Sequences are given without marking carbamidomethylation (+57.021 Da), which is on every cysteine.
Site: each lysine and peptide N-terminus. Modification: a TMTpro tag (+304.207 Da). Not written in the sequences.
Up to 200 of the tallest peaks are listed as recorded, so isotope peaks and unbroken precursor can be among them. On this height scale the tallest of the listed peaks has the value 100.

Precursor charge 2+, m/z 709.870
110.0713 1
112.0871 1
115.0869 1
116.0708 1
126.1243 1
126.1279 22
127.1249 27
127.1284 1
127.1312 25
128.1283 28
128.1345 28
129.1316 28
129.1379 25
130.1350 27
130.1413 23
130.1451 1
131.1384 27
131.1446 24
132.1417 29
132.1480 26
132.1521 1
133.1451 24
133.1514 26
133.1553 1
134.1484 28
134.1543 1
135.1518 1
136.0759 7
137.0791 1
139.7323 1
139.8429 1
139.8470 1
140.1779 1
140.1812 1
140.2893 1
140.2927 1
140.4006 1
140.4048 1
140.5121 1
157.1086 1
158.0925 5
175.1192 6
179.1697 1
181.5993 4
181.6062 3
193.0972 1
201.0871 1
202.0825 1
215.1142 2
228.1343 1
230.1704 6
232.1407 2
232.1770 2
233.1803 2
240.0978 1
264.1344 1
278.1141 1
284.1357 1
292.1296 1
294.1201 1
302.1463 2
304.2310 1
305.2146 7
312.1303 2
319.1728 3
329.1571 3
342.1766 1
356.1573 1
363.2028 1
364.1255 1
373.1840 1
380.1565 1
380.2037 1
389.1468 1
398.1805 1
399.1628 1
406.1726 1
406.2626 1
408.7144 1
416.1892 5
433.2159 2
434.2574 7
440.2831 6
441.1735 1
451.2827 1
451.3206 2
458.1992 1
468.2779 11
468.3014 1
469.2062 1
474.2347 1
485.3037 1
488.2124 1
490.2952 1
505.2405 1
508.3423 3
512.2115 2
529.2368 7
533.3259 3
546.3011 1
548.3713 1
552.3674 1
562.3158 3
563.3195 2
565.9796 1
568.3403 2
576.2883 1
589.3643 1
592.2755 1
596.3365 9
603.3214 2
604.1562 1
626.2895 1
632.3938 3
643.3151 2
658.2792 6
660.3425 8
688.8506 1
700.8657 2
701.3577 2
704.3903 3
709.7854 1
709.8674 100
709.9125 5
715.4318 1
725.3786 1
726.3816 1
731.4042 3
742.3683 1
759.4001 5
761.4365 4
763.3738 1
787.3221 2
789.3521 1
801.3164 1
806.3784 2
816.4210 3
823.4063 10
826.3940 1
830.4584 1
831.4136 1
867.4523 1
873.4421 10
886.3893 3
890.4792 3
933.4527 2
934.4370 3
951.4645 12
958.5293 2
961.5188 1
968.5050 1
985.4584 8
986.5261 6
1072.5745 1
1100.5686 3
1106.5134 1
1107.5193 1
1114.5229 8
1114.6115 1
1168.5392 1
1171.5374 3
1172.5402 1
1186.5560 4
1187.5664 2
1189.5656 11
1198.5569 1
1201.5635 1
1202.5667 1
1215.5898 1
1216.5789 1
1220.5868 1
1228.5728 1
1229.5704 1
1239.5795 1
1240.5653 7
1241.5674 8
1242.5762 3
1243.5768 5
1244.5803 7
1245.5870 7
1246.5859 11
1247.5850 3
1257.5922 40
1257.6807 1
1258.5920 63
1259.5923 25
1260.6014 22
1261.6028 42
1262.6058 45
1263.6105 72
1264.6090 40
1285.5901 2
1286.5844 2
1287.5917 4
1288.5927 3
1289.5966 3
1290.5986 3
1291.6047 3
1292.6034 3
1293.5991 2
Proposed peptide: YQYGGLNSGR (prob. 0.99)
Modified residues: only the fixed ones | Molecular formula: C56[13C]7H96N16[15N]2O19 | Calculated mass: 1417.7275 Da | Backbone bonds with an ion: 9 of 9 | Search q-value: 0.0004 | Protein match: Serine/threonine-protein phosphatase PP1-beta catalytic subunit (Ppp1cb, P62141) | Protein's organism: Mus musculus | Order taken from the database: none
Assignments: y1 at 175.1192; y2 at 232.1407; y3 at 319.1728; y4 at 433.2159; y5 at 546.3011; y6 at 603.3214; y7 at 660.3425; y8 at 823.4063; y9 at 951.4645; b1 at 468.2779; b2 at 596.3365; b3 at 759.4001; b4 at 816.4210; b5 at 873.4421; b6 at 986.5261; b7 at 1100.5686; y1-H2O at 157.1086; y1-NH3 at 158.0925; y2-NH3 at 215.1142; y3-NH3 at 302.1463; y4-NH3 at 416.1892; y7-NH3 at 643.3151; y8-NH3 at 806.3784; y9-H2O at 933.4527; y9-NH3 at 934.4370; b3-NH3 at 742.3683; a1 at 440.2831; a2 at 568.3403; a3 at 731.4042; a6 at 958.5293; a7 at 1072.5745; p-H2O++ at 700.8657; p-NH3++ at 701.3577; p++ at 709.8674; internal GGL at 228.1343; internal YGG at 278.1141; internal GGLN at 342.1766; internal QYGG at 406.1726; imm. R-NH3 at 112.0871; imm. Y at 136.0759; intact tag at 305.2146; reporter ion at 126.1243; reporter ion at 126.1279; reporter ion at 127.1249; reporter ion at 127.1284; reporter ion at 127.1312; reporter ion at 128.1283; reporter ion at 128.1345; reporter ion at 129.1316; reporter ion at 129.1379; reporter ion at 130.1350; reporter ion at 130.1413; reporter ion at 130.1451; reporter ion at 131.1384; reporter ion at 131.1446; reporter ion at 132.1417; reporter ion at 132.1480; reporter ion at 132.1521; reporter ion at 133.1451; reporter ion at 133.1514; reporter ion at 133.1553; reporter ion at 134.1484; reporter ion at 134.1543; reporter ion at 135.1518; imm. Y isotope at 137.0791

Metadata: Taxonomy: Mus musculus. Peptides were generated by digestion with trypsin. Instrument used: Orbitrap Eclipse. Fragmentation used: HCD.